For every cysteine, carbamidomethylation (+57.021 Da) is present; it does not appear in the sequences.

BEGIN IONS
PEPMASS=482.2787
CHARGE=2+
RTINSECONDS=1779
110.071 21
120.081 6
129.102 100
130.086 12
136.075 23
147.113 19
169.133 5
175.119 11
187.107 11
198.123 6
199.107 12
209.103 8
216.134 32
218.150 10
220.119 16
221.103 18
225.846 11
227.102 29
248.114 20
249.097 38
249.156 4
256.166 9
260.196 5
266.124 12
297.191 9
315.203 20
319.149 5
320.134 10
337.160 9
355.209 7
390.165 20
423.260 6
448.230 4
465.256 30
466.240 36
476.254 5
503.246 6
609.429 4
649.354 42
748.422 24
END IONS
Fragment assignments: y1-H2O 129.10, y5 649.35, b2 216.13, y6 748.42, Y immonium 136.08, int. PEY 390.17, b3 315.20, y1 147.11, y1-NH3 130.09, b2-NH3 199.11, b3-H2O 297.19, int. PEYI 503.25, y3 423.26, b2-H2O 198.12, y2 260.20
First choice: SKVPEYIK
Posterior probability: 0.99
Other candidates: n/a
Calculated mass: 962.5437 Da
Precursor error: -0.9 ppm
From protein: PHD finger protein 10 (PHF10, Q8WUB8)
Protein's organism: Homo sapiens
Neutral mass: 962.543 Da
Termini: one end was not made by the enzyme

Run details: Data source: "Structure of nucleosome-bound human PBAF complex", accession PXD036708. Taxon: Homo sapiens. Conditions of this sample: strain: Expi293F; material: purified recombinant PBAF complex bound to acetylated nucleosome; treatment: DSS cross-linking with ADP-BeF3. Proteolysis was carried out with trypsin. Instrument = Q Exactive; fragmentation = HCD.